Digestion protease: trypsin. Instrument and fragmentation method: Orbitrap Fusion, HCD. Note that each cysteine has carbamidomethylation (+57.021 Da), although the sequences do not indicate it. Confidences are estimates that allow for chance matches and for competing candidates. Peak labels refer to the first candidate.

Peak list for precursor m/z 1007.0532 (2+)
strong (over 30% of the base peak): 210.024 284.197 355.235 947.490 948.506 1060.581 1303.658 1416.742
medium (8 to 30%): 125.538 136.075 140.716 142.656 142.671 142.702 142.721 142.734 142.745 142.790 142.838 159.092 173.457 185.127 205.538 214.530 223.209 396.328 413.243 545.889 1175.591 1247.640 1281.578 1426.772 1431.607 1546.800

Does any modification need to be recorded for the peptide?
Reportable modification: yes; a heavy SILAC label on R19.

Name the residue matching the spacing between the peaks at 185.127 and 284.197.
The residue matching the gap of 99.070 is valine (V), residue mass 99.068.

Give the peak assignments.
185.127 b2, 284.197 b3, 355.235 b4, 413.243 y3, 947.490 y8, 1060.581 y9, 1175.591 y10, 1303.658 y12, 1416.742 y13

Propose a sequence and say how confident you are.
IAVALEIGADLPSNHVIDR[Label:13C(6)15N(4)]
Match probability: 0.99

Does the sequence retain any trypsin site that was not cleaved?
No missed cleavages.